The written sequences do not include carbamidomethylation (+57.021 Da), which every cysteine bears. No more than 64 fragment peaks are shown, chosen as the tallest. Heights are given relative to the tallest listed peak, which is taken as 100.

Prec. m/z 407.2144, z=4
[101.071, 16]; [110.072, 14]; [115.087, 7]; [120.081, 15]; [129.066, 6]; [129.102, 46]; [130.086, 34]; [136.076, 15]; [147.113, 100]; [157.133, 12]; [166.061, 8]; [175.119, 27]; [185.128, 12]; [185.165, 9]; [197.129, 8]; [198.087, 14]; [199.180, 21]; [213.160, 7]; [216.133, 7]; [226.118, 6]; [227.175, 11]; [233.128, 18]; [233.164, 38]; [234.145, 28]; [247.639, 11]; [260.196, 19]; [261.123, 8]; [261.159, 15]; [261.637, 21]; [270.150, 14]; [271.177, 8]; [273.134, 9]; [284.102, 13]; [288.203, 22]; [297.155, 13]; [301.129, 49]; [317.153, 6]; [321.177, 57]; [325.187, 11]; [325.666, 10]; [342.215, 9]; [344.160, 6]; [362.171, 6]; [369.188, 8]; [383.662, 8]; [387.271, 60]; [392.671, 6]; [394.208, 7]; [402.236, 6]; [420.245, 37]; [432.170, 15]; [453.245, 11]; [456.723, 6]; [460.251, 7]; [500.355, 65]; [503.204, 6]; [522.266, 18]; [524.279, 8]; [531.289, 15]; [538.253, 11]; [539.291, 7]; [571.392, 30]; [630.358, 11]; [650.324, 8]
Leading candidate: YHMATKPYTIVSSK (high, 99%)
Formula: C74H116N18O21S | Precursor mass error: +0.1 ppm | From protein: NADH dehydrogenase [ubiquinone] 1 beta subcomplex subunit 6 (Ndufb6, Q3UIU2) | Residues: 88-101 | Protein's organism: Mus musculus | Precursor neutral mass: 1624.828 Da | Stretches of unproven order: Y1-H2, T5-I10
Labelled peaks: 110.072 -> imm H, 129.102 -> y1-H2O, 130.086 -> y1-NH3, 136.076 -> imm Y, 147.113 -> y1, 216.133 -> y2-H2O, 234.145 -> y2, 273.134 -> a2, 301.129 -> b2, 321.177 -> y3, 344.160 -> PYT-H2O internal, 362.171 -> PYT internal, 402.236 -> y4-H2O, 420.245 -> y4, 432.170 -> b3, 503.204 -> b4, 538.253 -> b9-H2O^2

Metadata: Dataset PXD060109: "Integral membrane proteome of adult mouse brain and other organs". The sample material stems from Mus musculus. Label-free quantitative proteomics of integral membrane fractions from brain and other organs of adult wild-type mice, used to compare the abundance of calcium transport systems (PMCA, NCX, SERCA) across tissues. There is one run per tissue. Cleaved with trypsin.